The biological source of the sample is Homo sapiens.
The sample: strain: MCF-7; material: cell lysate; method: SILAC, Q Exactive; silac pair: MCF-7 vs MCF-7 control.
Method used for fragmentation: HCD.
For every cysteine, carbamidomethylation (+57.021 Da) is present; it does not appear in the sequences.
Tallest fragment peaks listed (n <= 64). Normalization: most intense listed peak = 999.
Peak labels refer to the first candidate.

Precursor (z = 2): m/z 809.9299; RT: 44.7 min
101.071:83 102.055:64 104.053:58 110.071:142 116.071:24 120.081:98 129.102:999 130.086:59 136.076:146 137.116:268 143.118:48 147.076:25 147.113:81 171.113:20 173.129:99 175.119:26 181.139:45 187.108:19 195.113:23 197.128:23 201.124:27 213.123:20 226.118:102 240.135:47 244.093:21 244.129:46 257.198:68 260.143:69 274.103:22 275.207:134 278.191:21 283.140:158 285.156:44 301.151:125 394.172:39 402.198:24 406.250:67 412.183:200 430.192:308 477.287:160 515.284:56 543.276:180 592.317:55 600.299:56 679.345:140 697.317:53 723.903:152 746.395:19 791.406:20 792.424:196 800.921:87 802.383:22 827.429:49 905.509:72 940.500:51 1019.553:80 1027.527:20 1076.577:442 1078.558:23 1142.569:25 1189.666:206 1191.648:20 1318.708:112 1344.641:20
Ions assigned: 147.11 = y1+ +K, 275.21 = y2+ +K, 406.25 = y3+ +M, 477.29 = y4+ +A, 592.32 = y5+ +D, 679.35 = y6+ +S, 792.42 = y7+ +I, 905.51 = y8+ +I, 1019.55 = y9+ +N, 1076.58 = y10+ +G, 1189.67 = y11+ +I, 1318.71 = y12+ +E, 723.90 = y13++ +K, 301.15 = b3+ +GDK, 430.19 = b4+ +E, 543.28 = b5+ +I, 600.30 = b6+ +G, 827.43 = b8+ +NI, 940.50 = b9+ +I, 1027.53 = b10+ +S, 1142.57 = b11+ +D, 1344.64 = b13+ +AM, 129.10 = y1-H2O+, 130.09 = y1-NH3+, 257.20 = y2-H2O+, 283.14 = b3-H2O+, 412.18 = b4-H2O+, 697.32 = b7-NH3+, 402.20 = a4+, 515.28 = a5+, 800.92 = prec-H2O++, 143.12 = IG-CO internal, 171.11 = IG internal, 173.13 = IS-CO internal, 201.12 = IS internal, 244.13 = DK internal, 260.14 = MK internal, 274.10 = SDA internal, 285.16 = IGN internal, 102.06 = imm E, 104.05 = imm M
Likeliest peptide: GDKEIGNIISDAMKK
P(correct): 99%
Close rivals: -
Mass error: +3.5 ppm | Share of listed intensity explained: 79% | Backbone bonds with an ion: 13 of 14 | Protein: 60 kDa heat shock protein, mitochondrial (HSPD1, P10809) | Protein positions: 178-192 | Taxon: Homo sapiens | Order taken from the database: G1-D2